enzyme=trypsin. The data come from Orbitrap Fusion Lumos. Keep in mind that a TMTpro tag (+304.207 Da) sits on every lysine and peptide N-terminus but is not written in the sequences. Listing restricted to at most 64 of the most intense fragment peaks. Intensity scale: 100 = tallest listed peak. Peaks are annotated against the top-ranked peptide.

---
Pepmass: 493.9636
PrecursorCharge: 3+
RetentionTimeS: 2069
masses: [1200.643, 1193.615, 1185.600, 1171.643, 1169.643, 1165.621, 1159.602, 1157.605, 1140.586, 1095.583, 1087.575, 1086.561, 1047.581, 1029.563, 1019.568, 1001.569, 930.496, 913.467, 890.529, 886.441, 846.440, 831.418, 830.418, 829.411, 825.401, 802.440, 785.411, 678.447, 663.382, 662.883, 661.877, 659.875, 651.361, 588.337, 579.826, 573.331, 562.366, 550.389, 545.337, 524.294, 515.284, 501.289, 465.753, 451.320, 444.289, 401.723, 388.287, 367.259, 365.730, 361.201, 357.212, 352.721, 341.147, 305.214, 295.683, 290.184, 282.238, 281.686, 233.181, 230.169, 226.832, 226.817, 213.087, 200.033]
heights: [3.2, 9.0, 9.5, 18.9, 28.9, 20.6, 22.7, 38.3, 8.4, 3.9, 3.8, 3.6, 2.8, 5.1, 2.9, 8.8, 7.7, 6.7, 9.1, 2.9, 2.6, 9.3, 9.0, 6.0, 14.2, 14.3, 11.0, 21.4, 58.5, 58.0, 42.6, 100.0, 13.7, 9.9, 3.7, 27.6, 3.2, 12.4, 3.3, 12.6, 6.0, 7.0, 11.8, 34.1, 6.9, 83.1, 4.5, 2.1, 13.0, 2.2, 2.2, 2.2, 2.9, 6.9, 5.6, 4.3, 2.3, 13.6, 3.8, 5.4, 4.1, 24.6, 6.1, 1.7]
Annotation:
  451.320 y1 +K
  550.389 y2 +V
  678.447 y3 +Q
  890.529 y5 +PD
  1019.568 y6 +E
  295.683 b2^2+ +RE
  802.440 b4 +PD
  401.723 b4^2+
  930.496 b5 +Q
  465.753 b5^2+
  1029.563 b6 +V
  515.284 b6^2+
  573.331 b2-NH3
  785.411 b4-NH3
  913.467 b5-NH3
  562.366 a2
  1001.569 a6
  341.147 int. PDQ
  305.214 whole tag
Top hit: REPDQVK, 99%
Elemental formula: C52[13C]14H112N14[15N]4O19 | Calculated mass: 1478.8702 Da | Precursor mass error: -0.8 ppm | Bond coverage: 5 of 6 | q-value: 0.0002 | Observed mass: 1478.869 Da | Order not shown by the fragments: P3-D4